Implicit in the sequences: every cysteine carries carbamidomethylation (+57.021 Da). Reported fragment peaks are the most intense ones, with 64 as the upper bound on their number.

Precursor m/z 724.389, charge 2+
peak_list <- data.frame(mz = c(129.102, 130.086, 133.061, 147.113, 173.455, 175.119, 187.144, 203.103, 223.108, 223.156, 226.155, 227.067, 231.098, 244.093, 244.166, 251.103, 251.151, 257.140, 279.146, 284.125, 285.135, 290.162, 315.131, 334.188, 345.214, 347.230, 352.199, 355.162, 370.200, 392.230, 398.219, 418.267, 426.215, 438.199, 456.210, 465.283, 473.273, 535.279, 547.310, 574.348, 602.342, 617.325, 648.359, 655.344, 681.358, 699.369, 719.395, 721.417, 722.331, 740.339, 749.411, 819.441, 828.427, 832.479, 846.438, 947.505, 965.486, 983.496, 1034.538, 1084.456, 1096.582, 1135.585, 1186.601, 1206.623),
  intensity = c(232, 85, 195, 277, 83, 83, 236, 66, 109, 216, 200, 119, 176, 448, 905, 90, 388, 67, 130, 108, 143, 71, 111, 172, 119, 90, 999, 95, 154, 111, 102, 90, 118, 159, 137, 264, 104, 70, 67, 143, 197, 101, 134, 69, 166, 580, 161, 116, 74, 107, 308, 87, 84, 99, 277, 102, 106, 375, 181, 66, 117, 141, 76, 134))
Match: TIHLHFPEGATPK
Estimated confidence: almost certain, 99%
PTMs: none | Molecular formula: C67H102N18O18 | Calculated mass: 1446.7619 Da | Backbone bonds with an ion: 9 of 12 | Protein match: Lon protease (lon, Q8RHK0) | Species: Fusobacterium nucleatum | Neutral mass: 1446.763 Da | Order not shown by the fragments: T1-I2, P7-E8, G9-A10
Peak assignments: {"352.199": "b(3)+", "244.166": "y(2)+", "699.369": "y(7)+", "251.151": "internal IH", "983.496": "y(9)+", "749.411": "b(6)+", "846.438": "y(8)+", "147.113": "y(1)+", "465.283": "b(4)+", "187.144": "a(2)+", "129.102": "y(1)-H2O+", "223.156": "internal IH-CO", "226.155": "y(2)-H2O+", "602.342": "b(5)+", "334.188": "b(3)-H2O+", "681.358": "y(7)-H2O+", "574.348": "a(5)+", "285.135": "internal HF", "456.210": "internal PEGAT", "345.214": "y(3)+", "1096.582": "y(10)+", "721.417": "a(6)+", "284.125": "internal PEG", "965.486": "y(9)-H2O+", "473.273": "y(5)+", "398.219": "internal LHF", "617.325": "y(11)++", "355.162": "internal PEGA", "130.086": "y(1)-NH3+", "828.427": "y(8)-H2O+", "1186.601": "b(11)-H2O+", "535.279": "internal HLHF", "257.140": "internal HF-CO"}

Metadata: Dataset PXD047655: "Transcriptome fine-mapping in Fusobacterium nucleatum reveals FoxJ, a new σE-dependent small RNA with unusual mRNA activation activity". The sample was obtained from Fusobacterium nucleatum subsp. nucleatum ATCC 23726. The sample: strain: ATCC 23726; material: cells; genome: NZ_CP028109.1. Proteins were cut into peptides with trypsin. Measured on Orbitrap Fusion (HCD).